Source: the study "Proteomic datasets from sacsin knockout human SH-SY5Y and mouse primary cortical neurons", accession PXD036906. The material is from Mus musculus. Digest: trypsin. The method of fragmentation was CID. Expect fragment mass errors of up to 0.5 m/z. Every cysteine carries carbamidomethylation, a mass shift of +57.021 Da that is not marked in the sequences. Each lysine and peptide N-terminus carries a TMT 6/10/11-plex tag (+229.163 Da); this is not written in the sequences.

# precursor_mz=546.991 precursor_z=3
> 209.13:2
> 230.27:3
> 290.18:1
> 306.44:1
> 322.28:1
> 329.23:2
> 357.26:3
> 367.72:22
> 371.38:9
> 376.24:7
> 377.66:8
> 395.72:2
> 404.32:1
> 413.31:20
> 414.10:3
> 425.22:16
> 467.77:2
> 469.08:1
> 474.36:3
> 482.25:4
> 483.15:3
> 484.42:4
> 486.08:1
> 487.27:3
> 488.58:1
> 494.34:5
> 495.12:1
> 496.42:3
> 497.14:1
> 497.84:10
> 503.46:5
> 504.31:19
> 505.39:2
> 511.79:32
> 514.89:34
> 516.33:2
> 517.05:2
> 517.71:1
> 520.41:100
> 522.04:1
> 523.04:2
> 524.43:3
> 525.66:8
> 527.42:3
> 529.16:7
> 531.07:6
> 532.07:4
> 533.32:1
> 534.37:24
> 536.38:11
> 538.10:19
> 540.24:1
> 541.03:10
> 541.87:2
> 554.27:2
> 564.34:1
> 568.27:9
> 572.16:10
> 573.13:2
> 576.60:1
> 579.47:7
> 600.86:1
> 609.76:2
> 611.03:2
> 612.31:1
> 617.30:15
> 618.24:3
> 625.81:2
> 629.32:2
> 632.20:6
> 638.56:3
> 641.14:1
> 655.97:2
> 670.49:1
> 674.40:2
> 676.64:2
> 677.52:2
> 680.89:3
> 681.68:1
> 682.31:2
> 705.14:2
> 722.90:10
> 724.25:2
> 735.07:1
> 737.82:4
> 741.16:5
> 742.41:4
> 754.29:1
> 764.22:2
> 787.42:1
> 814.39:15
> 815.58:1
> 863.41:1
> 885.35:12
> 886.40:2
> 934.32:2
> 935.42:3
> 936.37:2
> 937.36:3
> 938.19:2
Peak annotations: 376.24 y1, 504.31 y2, 617.30 y3, 413.31 y5^2, 534.37 y7^2, 329.23 b1, 572.16 b3, 814.39 b5, 885.35 b6, 511.79 b7^2, 568.27 b8^2, 487.27 y2-NH3, 541.03 precursor-H2O^3, 505.39 y2+i, 573.13 b3+i, 618.24 y3+i, 815.58 b5+i, 886.40 b6+i
Matches:
#1 VQDLEAHLQK (confidence 99%)
PTMs: only the fixed ones; Calculated monoisotopic mass: 1637.9507 Da; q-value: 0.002; Organism: Mus musculus; Observed mass: 1637.951 Da; Order not fixed by the main ion series: Q2-D3, L4-E5